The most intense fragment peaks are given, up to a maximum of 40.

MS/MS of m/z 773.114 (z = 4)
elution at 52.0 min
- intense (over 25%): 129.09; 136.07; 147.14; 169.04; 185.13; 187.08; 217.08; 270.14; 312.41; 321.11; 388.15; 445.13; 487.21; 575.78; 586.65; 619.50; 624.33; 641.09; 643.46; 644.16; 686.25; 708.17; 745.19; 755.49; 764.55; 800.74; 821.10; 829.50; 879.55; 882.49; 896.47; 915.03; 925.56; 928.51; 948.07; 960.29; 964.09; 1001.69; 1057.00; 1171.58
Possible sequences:
1. CPTDELSISNCAVVNEKDFQSGQHVNVR - 45%
2. CPTDELSLSNCAVVNEKDFQSGQHVNVR - 45%
Mass alone cannot separate the I and L versions.
Observed mass: 3088.427 Da
Peak identities (best match): 388.15 [y3], 487.21 [y4], 586.65 [y15 3+ or y10 2+], 619.50 [y16 3+], 624.33 [y5], 829.50 [y14 2+], 896.47 [y8], 928.51 [y16 2+], 960.29 [b18 2+], 964.09 [y17 2+ or y26 3+], 1171.58 [y10]

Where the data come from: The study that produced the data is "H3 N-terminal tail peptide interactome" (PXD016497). Organism of origin: Xenopus laevis. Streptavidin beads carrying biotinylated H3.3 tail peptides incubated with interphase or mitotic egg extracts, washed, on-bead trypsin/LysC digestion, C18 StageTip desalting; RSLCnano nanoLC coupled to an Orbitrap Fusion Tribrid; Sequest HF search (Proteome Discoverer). Conditions of this sample: material: egg extract; extract: biotinylated H3.3 N-terminal tail peptide pull-down, streptavidin beads. The protease here was trypsin. The experiment used HCD for fragmentation. MS2 resolution: low (0.5 m/z tolerance).